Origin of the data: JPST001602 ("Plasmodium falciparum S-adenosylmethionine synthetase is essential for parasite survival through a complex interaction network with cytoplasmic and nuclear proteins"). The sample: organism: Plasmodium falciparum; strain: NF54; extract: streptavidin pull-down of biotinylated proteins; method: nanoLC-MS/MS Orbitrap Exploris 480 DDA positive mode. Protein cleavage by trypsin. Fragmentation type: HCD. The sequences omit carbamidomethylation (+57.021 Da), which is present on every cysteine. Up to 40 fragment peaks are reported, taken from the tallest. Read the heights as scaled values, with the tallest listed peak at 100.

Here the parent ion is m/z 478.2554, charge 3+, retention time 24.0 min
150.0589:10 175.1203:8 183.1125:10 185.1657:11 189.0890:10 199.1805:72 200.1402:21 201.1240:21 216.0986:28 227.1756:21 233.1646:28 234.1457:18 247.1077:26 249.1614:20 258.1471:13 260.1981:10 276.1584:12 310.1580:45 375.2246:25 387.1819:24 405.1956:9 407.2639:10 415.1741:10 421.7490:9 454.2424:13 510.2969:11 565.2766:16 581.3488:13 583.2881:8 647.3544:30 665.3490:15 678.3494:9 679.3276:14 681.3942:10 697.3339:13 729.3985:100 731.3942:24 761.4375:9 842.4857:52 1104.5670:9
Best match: TNIDTQIHYLSK - 90%
Modifications: none | Chemical formula: C63H101N17O21 | Error: +6.0 ppm | Matched intensity: 12% | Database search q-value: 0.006 | Observed mass: 1431.744 Da | Residues the ladder does not order: T1-N2, D4-I7, Y9-L10, S11-K12
Marked peaks:
b2 216.0986
y2 234.1457
y4 510.2969
y5 647.3544
y9 1104.5670